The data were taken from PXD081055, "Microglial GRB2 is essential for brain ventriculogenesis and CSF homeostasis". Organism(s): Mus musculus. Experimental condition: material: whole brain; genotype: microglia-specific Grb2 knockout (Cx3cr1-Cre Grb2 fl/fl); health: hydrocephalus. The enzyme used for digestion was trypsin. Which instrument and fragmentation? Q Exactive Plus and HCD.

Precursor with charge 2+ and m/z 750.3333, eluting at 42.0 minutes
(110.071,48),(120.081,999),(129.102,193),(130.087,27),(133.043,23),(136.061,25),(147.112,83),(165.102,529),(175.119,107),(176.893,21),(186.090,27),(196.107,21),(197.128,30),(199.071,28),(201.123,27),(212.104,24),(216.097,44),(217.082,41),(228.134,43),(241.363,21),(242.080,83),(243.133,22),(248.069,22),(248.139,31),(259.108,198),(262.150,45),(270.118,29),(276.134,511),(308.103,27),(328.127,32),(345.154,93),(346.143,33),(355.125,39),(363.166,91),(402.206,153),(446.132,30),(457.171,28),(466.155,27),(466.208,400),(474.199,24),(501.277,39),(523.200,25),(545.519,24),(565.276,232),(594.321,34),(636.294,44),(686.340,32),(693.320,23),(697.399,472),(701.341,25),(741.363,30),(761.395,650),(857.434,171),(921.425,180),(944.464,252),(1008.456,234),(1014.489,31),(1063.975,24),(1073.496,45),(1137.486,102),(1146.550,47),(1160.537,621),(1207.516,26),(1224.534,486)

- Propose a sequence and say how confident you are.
  #1 FQSESC[Carbamidomethyl]PVVGM[Oxidation]SR, 99%

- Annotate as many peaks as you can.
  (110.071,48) [?],(120.081,999) [Imm-F],(129.102,193) [?],(130.087,27) [?],(133.043,23) [Imm-C(cam)],(136.061,25) [?],(147.112,83) [?],(165.102,529) [?],(175.119,107) [y1],(176.893,21) [?],(186.090,27) [?],(196.107,21) [?],(197.128,30) [int. PV],(199.071,28) [int. SE-H2O],(201.123,27) [?],(212.104,24) [?],(216.097,44) [int. QS],(217.082,41) [int. SE],(228.134,43) [?],(241.363,21) [?],(242.080,83) [?],(243.133,22) [?],(248.069,22) [int. SC[Carbamidomethyl]],(248.139,31) [a2],(259.108,198) [b2-NH3],(262.150,45) [y2],(270.118,29) [?],(276.134,511) [b2],(308.103,27) [?],(328.127,32) [?],(345.154,93) [b3-H2O],(346.143,33) [?],(355.125,39) [?],(363.166,91) [b3],(402.206,153) [y4-CH4SO],(446.132,30) [?],(457.171,28) [?],(466.155,27) [?],(466.208,400) [y4],(474.199,24) [b4-H2O],(501.277,39) [y5-CH4SO],(523.200,25) [?],(545.519,24) [?],(565.276,232) [y5],(594.321,34) [?],(636.294,44) [?],(686.340,32) [?],(693.320,23) [?],(697.399,472) [y7-CH4SO],(701.341,25) [?],(741.363,30) [?],(761.395,650) [y7],(857.434,171) [?],(921.425,180) [y8],(944.464,252) [y9-CH4SO],(1008.456,234) [y9],(1014.489,31) [?],(1063.975,24) [?],(1073.496,45) [y10-CH4SO],(1137.486,102) [?],(1146.550,47) [?],(1160.537,621) [y11-CH4SO],(1207.516,26) [y11-NH3],(1224.534,486) [y11]

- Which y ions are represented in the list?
  y1, y2, y4, y5, y7, y8, y9 and y11.

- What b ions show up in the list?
  b2 and b3.

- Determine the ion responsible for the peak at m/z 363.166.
  For m/z 363.166, the assignment is b3: the first 3 residues (FQS), charge 1+.

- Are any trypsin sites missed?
  Zero.